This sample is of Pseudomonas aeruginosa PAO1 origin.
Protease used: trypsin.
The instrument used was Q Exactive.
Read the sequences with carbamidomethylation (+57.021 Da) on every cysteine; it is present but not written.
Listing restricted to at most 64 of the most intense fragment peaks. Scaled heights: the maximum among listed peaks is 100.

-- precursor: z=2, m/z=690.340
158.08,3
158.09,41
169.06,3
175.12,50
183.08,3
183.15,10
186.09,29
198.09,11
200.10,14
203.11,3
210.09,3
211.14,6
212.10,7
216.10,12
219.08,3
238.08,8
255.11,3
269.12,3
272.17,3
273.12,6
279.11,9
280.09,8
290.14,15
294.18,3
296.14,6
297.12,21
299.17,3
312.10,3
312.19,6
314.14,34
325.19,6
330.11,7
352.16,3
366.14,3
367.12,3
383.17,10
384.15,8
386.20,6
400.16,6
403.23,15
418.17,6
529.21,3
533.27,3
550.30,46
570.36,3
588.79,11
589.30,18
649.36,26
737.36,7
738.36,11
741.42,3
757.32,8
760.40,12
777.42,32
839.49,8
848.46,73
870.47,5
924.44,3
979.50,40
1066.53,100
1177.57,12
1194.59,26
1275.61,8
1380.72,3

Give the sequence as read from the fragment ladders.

Since the precursor at m/z 690.340 has charge 2+, its neutral mass is 1378.665 Da.

y ions: C-terminus first, starting mass water plus a proton (19.018):
y1 175.12: +156.10 = R
y2 290.14: +115.02 = D
y3 403.23: +113.09 = L/I
y4 550.30: +147.07 = F
y5 649.36: +99.06 = V
y6 777.42: +128.06 = Q
y7 848.46: +71.04 = A
y8 979.50: +131.04 = M
y9 1066.53: +87.03 = S
y10 1194.59: +128.06 = Q
Gap from the last y ion to MH+: 185.08 = a mass that would fit A + N, or G + Q

b series, read from the N-terminus, beginning at a proton (1.007):
b2 186.09: +185.08 = a mass that would fit A + N, or G + Q
b3 314.14: +128.05 = Q

Sequence with mass gaps: [185.08 Da]QSMAQVFLDR. Leu and Ile weigh the same, so both are written L.

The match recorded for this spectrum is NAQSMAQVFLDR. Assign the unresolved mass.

185.08 = NA (calculated 185.080)
The whole peptide comes to 1378.666 Da, against 1378.665 measured.

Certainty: 0.99
Matched peaks: 175.12 = y1; 290.14 = y2; 403.23 = y3; 550.30 = y4; 649.36 = y5; 777.42 = y6; 848.46 = y7; 979.50 = y8; 1066.53 = y9; 1194.59 = y10; 186.09 = b2; 314.14 = b3; 273.12 = y2-NH3; 386.20 = y3-NH3; 533.27 = y4-NH3; 760.40 = y6-NH3; 1177.57 = y10-NH3; 588.79 = y10-H2O++; 169.06 = b2-NH3; 296.14 = b3-H2O; 297.12 = b3-NH3; 383.17 = b4-H2O; 384.15 = b4-NH3; 158.09 = a2; 198.09 = internal-QS-H2O; 200.10 = internal-AQ; 216.10 = internal-QS; 219.08 = internal-SM; 299.17 = internal-AQV; 418.17 = internal-AQSM